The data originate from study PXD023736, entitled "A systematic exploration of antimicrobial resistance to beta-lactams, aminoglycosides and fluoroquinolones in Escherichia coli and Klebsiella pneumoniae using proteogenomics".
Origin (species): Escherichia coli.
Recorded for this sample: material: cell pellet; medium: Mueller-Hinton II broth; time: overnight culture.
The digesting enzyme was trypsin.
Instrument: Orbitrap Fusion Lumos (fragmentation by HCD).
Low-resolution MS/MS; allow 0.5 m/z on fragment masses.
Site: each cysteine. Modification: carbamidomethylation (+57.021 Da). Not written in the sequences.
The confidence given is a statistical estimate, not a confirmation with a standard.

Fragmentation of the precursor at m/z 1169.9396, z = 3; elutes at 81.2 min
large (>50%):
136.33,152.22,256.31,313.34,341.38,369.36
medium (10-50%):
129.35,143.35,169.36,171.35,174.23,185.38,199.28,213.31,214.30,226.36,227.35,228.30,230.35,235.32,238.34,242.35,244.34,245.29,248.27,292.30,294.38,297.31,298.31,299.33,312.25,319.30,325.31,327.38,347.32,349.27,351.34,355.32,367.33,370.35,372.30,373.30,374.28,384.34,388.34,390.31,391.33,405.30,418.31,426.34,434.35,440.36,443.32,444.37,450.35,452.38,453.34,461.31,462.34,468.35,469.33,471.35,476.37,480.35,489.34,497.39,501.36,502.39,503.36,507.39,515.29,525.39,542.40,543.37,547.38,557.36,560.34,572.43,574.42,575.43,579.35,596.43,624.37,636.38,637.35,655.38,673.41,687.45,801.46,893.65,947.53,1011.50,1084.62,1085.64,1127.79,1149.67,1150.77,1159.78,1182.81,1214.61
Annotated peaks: y2 = 294.38; y4 = 452.38; y6 = 636.38; y9 = 1011.50; b2 = 171.35; b3 = 228.30; b4 = 418.31; b5 = 489.34; b6 = 560.34; b7 = 673.41; b8 = 801.46; y5-H2O = 547.38; b6-H2O = 542.40; a2 = 143.35; immonium Y = 136.33
Leading candidate: AVGW(kyn)AALQYVQPGTIVGVGTGSTAAHFIDALGTM(ox)K
Probability: 0.40
Alternative assignments: another sequence or form (0.60)
Neutral mass: 3506.797 Da